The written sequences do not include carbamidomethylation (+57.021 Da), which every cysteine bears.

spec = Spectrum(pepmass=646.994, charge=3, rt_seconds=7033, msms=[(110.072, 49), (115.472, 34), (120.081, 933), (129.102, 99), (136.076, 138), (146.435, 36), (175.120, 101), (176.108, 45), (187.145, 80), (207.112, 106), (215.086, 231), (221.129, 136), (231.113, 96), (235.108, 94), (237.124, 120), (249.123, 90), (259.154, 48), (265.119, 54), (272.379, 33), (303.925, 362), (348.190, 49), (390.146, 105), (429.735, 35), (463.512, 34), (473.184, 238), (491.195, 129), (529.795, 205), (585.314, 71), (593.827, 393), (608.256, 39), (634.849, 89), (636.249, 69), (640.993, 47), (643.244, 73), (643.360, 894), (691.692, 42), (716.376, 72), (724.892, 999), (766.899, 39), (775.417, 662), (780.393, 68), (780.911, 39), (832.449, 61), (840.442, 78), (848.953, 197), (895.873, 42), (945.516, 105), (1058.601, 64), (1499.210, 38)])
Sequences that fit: not identified

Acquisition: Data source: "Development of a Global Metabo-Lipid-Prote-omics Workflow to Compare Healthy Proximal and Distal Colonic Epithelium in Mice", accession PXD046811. The biological source of the sample is Mus musculus. Recorded for this sample: genotype: wild type; health: healthy. Digestion protease: trypsin. The instrument was Q Exactive HF-X, and the fragmentation method was HCD.